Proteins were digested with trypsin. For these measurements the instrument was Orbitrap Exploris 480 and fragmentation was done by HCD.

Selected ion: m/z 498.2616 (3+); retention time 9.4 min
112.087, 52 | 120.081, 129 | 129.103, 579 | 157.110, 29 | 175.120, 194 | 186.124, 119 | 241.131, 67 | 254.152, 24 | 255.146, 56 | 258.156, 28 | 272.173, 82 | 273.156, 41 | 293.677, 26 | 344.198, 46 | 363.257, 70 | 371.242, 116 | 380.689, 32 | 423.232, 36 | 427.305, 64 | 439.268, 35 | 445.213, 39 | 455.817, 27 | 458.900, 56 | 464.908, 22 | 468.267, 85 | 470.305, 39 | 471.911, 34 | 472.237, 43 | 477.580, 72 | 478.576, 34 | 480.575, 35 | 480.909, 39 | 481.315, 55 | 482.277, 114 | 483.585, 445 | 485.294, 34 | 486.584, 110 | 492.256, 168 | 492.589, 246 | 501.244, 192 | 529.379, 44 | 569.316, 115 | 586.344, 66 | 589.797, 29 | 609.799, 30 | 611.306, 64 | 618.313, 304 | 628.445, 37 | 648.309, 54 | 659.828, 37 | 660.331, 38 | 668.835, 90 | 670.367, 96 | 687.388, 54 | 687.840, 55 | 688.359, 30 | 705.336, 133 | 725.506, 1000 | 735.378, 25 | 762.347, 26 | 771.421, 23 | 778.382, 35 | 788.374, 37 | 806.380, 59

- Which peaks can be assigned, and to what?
  175.12 [y1 +R] | 272.17 [y2 +P] | 485.29 [y4 +GR] | 586.34 [y5 +T] | 293.68 [y5^2] | 687.39 [y6 +T] | 344.20 [y6^2] | 423.23 [y8^2 +GT] | 589.80 [y11^2 +GEF] | 618.31 [y12^2 +G] | 258.16 [b2 +TR] | 501.24 [b5 +GGE] | 648.31 [b6 +F] | 705.34 [b7 +G] | 806.38 [b8 +T] | 611.31 [b12^2] | 659.83 [b13^2 +P] | 157.11 [y1-H2O] | 255.15 [y2-NH3] | 468.27 [y4-NH3] | 569.32 [y5-NH3] | 670.37 [y6-NH3] | 771.42 [y7-NH3] | 609.80 [y12-NH3^2] | 687.84 [y13-NH3^2] | 241.13 [b2-NH3] | 788.37 [b8-H2O] | 445.21 [b9-H2O^2] | 778.38 [a8] | 492.26 [precursor-H2O^3] | 492.59 [precursor-NH3^3] | 112.09 [imm R-NH3] | 120.08 [imm F] | 660.33 [b13^2 iso1]

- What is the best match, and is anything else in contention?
  TRGGEFGTTTGRPR [confident, 99%]

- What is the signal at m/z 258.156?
  The peak at m/z 258.156 is assigned to b2, which represents the first 2 residues (TR), charge 1+.

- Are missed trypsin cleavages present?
  Missed after R2; count 1.

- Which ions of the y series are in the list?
  y1, y2, y4, y5, y6, y8, y11 and y12.

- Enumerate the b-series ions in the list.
  b2, b5, b6, b7, b8, b12 and b13.